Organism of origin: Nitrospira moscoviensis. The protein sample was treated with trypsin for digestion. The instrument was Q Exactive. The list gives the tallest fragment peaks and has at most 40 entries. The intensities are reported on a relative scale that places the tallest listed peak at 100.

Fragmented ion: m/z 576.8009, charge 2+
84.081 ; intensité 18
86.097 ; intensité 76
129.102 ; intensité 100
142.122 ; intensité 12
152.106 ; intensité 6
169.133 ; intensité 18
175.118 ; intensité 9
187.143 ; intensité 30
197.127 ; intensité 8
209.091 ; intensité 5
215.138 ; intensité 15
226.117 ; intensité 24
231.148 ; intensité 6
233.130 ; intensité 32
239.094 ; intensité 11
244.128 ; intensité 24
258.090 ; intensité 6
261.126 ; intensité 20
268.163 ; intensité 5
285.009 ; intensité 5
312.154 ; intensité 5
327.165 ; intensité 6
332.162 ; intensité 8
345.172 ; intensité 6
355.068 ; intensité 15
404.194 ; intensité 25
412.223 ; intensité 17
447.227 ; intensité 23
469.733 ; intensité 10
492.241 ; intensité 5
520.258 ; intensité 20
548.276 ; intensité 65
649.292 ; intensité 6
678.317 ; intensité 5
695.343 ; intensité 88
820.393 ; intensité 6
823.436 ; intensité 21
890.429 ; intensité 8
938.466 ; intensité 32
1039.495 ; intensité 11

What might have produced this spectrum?
ITDKFTGQSR [99%]

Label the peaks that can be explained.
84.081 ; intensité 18 [Imm-K-NH3]
86.097 ; intensité 76 [Imm-L/I]
129.102 ; intensité 100 [n/a]
142.122 ; intensité 12 [n/a]
152.106 ; intensité 6 [n/a]
169.133 ; intensité 18 [n/a]
175.118 ; intensité 9 [y1+]
187.143 ; intensité 30 [a2+]
197.127 ; intensité 8 [b2-H2O+]
209.091 ; intensité 5 [n/a]
215.138 ; intensité 15 [b2+]
226.117 ; intensité 24 [n/a]
231.148 ; intensité 6 [n/a]
233.130 ; intensité 32 [n/a]
239.094 ; intensité 11 [n/a]
244.128 ; intensité 24 [int(DK)]
258.090 ; intensité 6 [n/a]
261.126 ; intensité 20 [n/a]
268.163 ; intensité 5 [n/a]
285.009 ; intensité 5 [n/a]
312.154 ; intensité 5 [b3-H2O+]
327.165 ; intensité 6 [int(TDK-H2O)]
332.162 ; intensité 8 [n/a]
345.172 ; intensité 6 [int(TDK)]
355.068 ; intensité 15 [n/a]
404.194 ; intensité 25 [n/a]
412.223 ; intensité 17 [y7++]
447.227 ; intensité 23 [y4+]
469.733 ; intensité 10 [y8++]
492.241 ; intensité 5 [int(TDKF)]
520.258 ; intensité 20 [y9++]
548.276 ; intensité 65 [y5+]
649.292 ; intensité 6 [n/a]
678.317 ; intensité 5 [y6-NH3+]
695.343 ; intensité 88 [y6+]
820.393 ; intensité 6 [n/a]
823.436 ; intensité 21 [y7+]
890.429 ; intensité 8 [n/a]
938.466 ; intensité 32 [y8+]
1039.495 ; intensité 11 [n/a]

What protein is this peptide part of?
Putative RNA-binding protein RbpF (rbpF, A0A0K2GHG7), residues 35 to 44 (other genes whose proteins hold it: 1).

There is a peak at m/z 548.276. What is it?
m/z 548.276, ion y5+, the last 5 residues (TGQSR), charge 1+.

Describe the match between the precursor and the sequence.
From the calculated m/z, 576.8040, an error of -5.4 ppm follows.

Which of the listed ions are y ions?
y1, y4, y5, y6, y7, y8 and y9.